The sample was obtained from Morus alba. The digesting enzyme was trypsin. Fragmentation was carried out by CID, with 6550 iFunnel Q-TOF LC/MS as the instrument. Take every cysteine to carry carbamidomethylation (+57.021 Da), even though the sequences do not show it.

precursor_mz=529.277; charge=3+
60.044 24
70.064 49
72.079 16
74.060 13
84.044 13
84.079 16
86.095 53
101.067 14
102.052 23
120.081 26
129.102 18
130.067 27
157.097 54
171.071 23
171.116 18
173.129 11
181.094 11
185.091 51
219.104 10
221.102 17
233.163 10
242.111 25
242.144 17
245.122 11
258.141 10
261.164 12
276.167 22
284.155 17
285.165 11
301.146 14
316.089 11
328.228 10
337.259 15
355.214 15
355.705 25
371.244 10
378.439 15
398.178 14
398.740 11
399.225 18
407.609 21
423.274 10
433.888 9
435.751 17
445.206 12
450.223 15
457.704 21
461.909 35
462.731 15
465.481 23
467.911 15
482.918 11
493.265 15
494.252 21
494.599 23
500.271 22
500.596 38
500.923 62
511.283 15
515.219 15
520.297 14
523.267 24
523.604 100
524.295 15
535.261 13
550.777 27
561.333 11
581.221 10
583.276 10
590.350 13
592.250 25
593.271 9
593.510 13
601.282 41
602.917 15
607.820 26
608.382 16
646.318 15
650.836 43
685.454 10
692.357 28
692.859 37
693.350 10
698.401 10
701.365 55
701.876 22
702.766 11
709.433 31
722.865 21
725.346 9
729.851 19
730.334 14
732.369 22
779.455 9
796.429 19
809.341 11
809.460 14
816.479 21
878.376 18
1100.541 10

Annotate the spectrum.
74.060 y1^2 +K | 608.382 y5 | 709.433 y6 +T | 355.214 y6^2 | 493.265 y8^2 +FE | 1100.541 y9 +D | 550.777 y9^2 | 650.836 y11^2 +SL | 701.365 y12^2 +T | 467.911 y12^3 | 185.091 b2 +SP | 601.282 b6 | 129.102 y1-18 | 692.357 y12-18^2 | 692.859 y12-17^2 | 583.276 b6-18 | 730.334 b7-18 | 60.044 a1 | 157.097 a2 | 258.141 a3 | 523.267 parent-18^3 | 523.604 parent-17^3 | 399.225 int. PTSL | 70.064 P immonium | 72.079 V immonium | 84.044 E-18 immonium | 84.079 K-17 immonium | 86.095 L/I immonium | 120.081 F immonium

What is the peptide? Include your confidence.
SPTSLDFETSVFKK
Confidence in the match: 0.98